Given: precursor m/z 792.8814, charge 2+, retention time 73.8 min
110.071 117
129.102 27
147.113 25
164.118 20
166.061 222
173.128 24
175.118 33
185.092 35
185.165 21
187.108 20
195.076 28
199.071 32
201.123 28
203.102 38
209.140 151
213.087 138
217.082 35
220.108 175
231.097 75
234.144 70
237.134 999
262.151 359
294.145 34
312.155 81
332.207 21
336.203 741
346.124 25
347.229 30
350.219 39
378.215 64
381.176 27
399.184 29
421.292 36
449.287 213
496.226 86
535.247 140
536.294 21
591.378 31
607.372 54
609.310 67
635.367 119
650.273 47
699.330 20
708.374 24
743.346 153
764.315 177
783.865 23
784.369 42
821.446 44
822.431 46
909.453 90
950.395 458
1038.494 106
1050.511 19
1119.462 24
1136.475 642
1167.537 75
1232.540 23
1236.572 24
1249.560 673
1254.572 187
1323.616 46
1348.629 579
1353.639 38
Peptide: VHVLWWNDSADSR (99%)
Calculated mass: 1583.7481 Da | Mass error: +0.1 ppm | Bond coverage: 10 of 12 | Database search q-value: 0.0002 | Order not fixed by the main ion series: S9-D11
Explained peaks: [(110.071, "H immonium"), (175.118, "y1"), (209.140, "a2"), (237.134, "b2"), (262.151, "y2"), (336.203, "b3"), (350.219, "int(HVL)"), (421.292, "a4"), (449.287, "b4"), (535.247, "y5"), (536.294, "int(HVLW)"), (607.372, "a5"), (635.367, "b5"), (650.273, "y6"), (743.346, "y12++"), (764.315, "y7"), (784.369, "precursor-NH3++"), (821.446, "b6"), (950.395, "y8"), (1050.511, "b8"), (1136.475, "y9"), (1232.540, "y10-NH3"), (1249.560, "y10"), (1323.616, "b11"), (1348.629, "y11")]

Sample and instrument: Sample species: Rattus norvegicus. Sample details: strain: BXH6 recombinant inbred; material: liver; genotype: wild type. Digestion: trypsin. Instrument and fragmentation method: Orbitrap Exploris 480, HCD.